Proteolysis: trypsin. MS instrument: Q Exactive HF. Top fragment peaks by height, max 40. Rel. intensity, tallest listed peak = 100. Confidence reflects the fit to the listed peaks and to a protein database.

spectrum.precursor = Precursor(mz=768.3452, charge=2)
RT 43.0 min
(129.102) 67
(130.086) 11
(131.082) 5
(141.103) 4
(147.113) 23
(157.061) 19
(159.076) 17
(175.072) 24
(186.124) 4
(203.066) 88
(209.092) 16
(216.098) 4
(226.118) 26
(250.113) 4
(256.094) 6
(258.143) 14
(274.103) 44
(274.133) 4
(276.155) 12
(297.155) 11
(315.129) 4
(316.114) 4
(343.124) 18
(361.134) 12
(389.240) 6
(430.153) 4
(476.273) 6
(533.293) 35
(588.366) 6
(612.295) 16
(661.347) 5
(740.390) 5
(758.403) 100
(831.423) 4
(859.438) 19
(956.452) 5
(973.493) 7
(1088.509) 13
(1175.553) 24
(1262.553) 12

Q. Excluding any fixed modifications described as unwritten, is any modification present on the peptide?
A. None to report.

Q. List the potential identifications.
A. SDASSDNTPQGSLEK, 0.99

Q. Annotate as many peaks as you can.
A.
ion	m/z
y1-H2O	129.102
y1-NH3	130.086
internal AS-CO	131.082
y1	147.113
internal AS	159.076
a2	175.072
b2	203.066
internal NT	216.098
internal PQ	226.118
b3-H2O	256.094
y2-H2O	258.143
b3	274.103
y2	276.155
b4-H2O	343.124
b4	361.134
y3	389.240
b5-H2O	430.153
y4	476.273
y5	533.293
internal PQGSLE	612.295
y6	661.347
y7-H2O	740.390
y7	758.403
y9	973.493
y10	1088.509
y11	1175.553

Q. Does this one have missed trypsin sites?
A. No, none.

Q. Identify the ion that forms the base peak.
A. That's y7 at m/z 758.403, in other words the last 7 residues (PQGSLEK), charge 1+.

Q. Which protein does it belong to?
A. Lipoyl-binding domain-containing protein (LOC100809495, I1LMV4), residues 86 to 100 (not unique: other genes encoding it, 4).

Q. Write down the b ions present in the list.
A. b2, b3 and b4.